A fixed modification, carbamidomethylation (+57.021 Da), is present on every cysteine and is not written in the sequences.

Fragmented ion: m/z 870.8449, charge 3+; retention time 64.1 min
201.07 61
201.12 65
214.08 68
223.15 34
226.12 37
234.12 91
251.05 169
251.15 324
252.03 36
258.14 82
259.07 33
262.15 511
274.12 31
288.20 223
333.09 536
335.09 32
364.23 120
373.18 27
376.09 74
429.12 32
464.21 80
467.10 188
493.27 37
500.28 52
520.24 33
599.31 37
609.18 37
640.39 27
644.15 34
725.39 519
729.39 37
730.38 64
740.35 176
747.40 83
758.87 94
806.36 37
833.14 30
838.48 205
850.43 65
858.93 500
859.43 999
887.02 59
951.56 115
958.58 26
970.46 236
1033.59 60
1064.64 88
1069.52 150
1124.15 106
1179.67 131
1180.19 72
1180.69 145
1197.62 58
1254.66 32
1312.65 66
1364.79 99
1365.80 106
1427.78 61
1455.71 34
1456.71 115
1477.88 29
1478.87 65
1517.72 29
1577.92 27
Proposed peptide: LHLEGNKLQVLGKDLLLPQPDLR as its M+1 isotope (90%)
PTMs: none
Monoisotopic mass: 2608.5065 Da
Intensity explained: 31%
Protein: Leucine-rich alpha-2-glycoprotein (LRG1, P02750)
Location: 217-239
Protein's organism: Homo sapiens
Precursor neutral mass: 2609.513 Da (M+1 peak)
Order not shown by the fragments: L1-H2, G5-Q9, G12-K13, P18-Q19, P20-D21, L22-R23
Peak identities: y2 at 288.20, y4 at 500.28, y6 at 725.39, y7 at 838.48, y8 at 951.56, y9 at 1064.64, y10 at 1179.67, y12 at 1364.79, y13 at 1477.88, y21++ at 1180.19, b2 at 251.15, b3 at 364.23, b4 at 493.27, b9 at 1033.59, a2 at 223.15, y21++ isotope at 1180.69, y12 isotope at 1365.80, y13 isotope at 1478.87

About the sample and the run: Sample: Homo sapiens. Peptides were generated by digestion with trypsin. Fragment ions were generated by HCD.